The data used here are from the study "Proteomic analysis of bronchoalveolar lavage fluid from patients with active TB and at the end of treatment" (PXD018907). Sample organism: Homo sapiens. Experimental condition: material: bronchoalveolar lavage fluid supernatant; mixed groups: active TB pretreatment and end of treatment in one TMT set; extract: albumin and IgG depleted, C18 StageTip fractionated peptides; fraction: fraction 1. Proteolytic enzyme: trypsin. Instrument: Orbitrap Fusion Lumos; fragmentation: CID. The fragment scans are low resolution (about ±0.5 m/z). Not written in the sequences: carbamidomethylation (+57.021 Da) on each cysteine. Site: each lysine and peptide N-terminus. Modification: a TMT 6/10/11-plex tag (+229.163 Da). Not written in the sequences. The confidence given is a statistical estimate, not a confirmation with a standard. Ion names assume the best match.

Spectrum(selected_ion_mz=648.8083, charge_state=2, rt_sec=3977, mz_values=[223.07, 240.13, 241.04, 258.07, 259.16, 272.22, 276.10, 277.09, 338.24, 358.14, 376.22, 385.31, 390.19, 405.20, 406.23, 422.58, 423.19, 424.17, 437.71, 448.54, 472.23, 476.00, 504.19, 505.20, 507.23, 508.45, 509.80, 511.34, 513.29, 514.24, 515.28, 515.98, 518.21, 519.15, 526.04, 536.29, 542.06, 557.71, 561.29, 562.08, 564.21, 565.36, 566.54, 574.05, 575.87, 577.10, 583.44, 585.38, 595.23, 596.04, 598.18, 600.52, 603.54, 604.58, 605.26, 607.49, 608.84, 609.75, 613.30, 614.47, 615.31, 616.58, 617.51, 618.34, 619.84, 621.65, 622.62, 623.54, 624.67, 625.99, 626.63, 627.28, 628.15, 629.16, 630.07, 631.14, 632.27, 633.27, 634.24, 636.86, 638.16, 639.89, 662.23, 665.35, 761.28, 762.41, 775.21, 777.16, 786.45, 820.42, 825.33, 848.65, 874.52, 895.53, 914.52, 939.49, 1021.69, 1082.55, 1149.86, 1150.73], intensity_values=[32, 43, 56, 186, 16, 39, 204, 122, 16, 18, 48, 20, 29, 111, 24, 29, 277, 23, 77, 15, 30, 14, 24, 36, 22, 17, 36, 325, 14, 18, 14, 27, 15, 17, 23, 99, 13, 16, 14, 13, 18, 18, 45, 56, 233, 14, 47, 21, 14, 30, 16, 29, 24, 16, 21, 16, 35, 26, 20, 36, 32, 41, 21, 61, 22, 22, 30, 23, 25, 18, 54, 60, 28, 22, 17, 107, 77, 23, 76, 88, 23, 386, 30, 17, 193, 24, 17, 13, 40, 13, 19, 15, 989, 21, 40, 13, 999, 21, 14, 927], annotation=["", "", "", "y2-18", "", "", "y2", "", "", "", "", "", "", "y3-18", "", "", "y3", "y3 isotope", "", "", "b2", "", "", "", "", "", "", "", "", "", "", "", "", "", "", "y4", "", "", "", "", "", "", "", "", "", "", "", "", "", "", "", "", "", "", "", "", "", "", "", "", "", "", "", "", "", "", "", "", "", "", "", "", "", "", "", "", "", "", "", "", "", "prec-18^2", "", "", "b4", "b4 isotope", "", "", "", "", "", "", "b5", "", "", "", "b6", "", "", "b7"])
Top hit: QNCELFEQ
P(correct): 99%
Chemical formula: C52[13C]4H86N13[15N]O19S; Calculated monoisotopic mass: 1295.6019 Da; Explained intensity: 59%; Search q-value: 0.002; From protein: Albumin (ALB, P02768); Residues: 414-421; Precursor neutral mass: 1295.602 Da; Termini: one end was not made by the enzyme; Order not fixed by the main ion series: Q1-N2, C3-E4